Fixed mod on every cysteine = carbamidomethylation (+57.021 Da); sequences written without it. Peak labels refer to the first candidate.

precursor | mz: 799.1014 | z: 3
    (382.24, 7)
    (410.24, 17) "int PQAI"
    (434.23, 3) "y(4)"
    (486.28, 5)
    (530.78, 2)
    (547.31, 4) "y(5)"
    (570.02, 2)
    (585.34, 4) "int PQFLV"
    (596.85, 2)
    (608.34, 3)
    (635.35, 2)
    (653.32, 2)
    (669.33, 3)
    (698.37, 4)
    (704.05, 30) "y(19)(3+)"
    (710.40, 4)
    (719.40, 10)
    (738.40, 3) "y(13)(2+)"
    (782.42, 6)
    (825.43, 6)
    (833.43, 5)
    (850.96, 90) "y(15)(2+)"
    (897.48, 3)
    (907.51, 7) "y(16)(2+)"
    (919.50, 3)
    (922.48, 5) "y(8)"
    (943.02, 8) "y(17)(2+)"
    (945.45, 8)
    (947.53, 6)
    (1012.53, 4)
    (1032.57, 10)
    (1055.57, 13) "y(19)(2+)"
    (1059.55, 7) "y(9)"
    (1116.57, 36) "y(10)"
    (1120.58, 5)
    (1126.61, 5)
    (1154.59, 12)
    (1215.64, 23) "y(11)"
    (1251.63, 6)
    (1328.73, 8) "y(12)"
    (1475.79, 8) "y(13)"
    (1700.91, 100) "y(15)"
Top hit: VWPQAIPQFLVGHFDILDTAK (confident)
Neutral mass: 2394.282 Da

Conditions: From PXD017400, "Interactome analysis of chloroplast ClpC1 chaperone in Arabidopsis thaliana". Species: Arabidopsis thaliana. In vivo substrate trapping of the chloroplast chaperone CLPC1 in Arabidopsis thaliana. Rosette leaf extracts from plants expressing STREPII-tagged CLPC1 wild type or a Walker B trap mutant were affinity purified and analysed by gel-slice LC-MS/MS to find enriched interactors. Sample details: material: rosette leaf, StrepTactin affinity eluate. Proteolysis: trypsin. The mass spectrometer was Q Exactive.